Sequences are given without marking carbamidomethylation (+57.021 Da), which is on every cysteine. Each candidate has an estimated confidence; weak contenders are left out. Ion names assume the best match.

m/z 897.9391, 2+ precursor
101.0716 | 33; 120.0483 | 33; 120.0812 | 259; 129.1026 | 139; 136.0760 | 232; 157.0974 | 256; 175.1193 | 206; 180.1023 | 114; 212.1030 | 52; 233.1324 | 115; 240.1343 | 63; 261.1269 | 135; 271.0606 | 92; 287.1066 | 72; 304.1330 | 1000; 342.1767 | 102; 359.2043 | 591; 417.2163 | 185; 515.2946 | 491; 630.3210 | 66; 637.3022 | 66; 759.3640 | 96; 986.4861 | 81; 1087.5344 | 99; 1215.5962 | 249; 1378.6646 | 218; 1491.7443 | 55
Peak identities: 304.1330 b2, 359.2043 y3, 515.2946 y5, 157.0974 b1, 1215.5962 y12, 136.0760 immonium Y, 1378.6646 y13, 175.1193 y1, 417.2163 b3, 129.1026 a1, 261.1269 int. M[Oxidation]I, 233.1324 int. M[Oxidation]I-CO, 342.1767 y3-NH3, 1087.5344 y10, 759.3640 y7, 986.4861 y9, 630.3210 y6, 637.3022 b5, 240.1343 b2-CH4SO, 1491.7443 y14
Match: [Carbamyl]-LM[Oxidation]IYGATNLEDGVPSR, 0.90
Modifications: carbamylation on the N-terminus and oxidation on M2
Precursor error: +1.0 ppm
Matched intensity: 87%
Backbone bonds with an ion: 12 of 15
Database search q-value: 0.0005
Residues the ladder does not order: N8-L9, G12-V13, P14-S15

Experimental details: Sample source (organism): Rattus norvegicus. Sample conditions: method: nanoLC-MS/MS, data-dependent acquisition, label-free. The enzyme used for digestion was trypsin.